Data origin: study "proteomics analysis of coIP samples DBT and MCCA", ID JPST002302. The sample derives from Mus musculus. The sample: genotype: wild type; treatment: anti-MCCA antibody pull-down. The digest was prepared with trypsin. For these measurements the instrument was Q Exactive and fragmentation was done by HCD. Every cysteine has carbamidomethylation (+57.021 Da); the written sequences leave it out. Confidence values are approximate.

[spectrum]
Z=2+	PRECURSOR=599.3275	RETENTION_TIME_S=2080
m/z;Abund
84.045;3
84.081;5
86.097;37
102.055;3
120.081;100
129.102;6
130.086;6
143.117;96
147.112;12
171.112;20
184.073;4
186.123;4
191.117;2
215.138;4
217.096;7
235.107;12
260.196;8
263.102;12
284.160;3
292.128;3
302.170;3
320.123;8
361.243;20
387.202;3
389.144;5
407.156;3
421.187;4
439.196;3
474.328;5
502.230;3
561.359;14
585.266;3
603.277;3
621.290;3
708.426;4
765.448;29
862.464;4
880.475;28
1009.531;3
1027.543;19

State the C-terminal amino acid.
That is lysine (K).

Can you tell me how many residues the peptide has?
The peptide is 11 residues long.

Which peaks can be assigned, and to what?
147.112 [y1 +K] | 260.196 [y2 +L] | 361.243 [y3 +T] | 474.328 [y4 +I] | 561.359 [y5 +S] | 708.426 [y6 +F] | 765.448 [y7 +G] | 880.475 [y8 +N[+0.9840]] | 1027.543 [y9 +F] | 171.112 [b2 +GI] | 129.102 [y1-H2O] | 130.086 [y1-NH3] | 862.464 [y8-H2O] | 1009.531 [y9-H2O] | 143.117 [a2] | 215.138 [int IT] | 217.096 [int FS-H2O] | 235.107 [int FS] | 263.102 [int FN[+0.9840]] | 284.160 [int SIT-H2O] | 292.128 [int GFS] | 302.170 [int SIT] | 320.123 [int FN[+0.9840]G] | 407.156 [int N[+0.9840]GFS] | 84.081 [immonium K-NH3] | 86.097 [immonium L/I] | 120.081 [immonium F]

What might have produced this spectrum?
#1 GIFN[+0.9840]GFSITLK | near certain, 99%

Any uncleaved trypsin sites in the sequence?
None were missed.